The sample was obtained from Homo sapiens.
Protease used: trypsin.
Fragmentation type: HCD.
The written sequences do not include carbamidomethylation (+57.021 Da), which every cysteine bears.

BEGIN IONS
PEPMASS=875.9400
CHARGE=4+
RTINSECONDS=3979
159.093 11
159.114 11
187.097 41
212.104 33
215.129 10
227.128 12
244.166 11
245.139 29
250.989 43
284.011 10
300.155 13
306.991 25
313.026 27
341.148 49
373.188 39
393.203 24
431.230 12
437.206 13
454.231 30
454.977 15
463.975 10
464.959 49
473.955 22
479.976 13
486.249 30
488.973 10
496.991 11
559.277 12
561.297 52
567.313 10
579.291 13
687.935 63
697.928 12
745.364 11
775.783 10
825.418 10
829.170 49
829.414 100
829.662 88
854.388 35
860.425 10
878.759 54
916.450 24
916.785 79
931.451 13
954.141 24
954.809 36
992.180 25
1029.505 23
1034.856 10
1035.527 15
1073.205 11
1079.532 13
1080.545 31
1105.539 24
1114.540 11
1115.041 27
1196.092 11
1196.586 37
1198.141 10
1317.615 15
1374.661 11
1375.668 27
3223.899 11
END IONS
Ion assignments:
854.388  y6
1080.545  y8 +LI
931.451  y15²⁺
1114.540  y19²⁺
1196.092  y20²⁺ +Y
1317.615  y22²⁺ +GW
878.759  y22³⁺
916.450  y23³⁺ +L
954.141  y24³⁺ +I
1034.856  y26³⁺ +EL
1073.205  y27³⁺ +N(+0.98)
1105.539  y28³⁺ +P
829.414  y28⁴⁺
159.114  a2
159.093  imm(W)
829.662  y28⁴⁺ iso1
1115.041  y19²⁺ iso1
Peptide candidates:
1. VSPN(+0.98)ELILGWYATGHDITEHSVLIHEYYSR (0.80)
2. VSPNELILGWYATGHDITEHSVLIHEYYSR picked at isotope +1 (0.10)
A deamidated peptide is hard to tell from a heavier isotope of the unmodified one.
From protein: Eukaryotic translation initiation factor 3 subunit F (EIF3F, O00303)
Taxon: Homo sapiens
Neutral mass: 3499.731 Da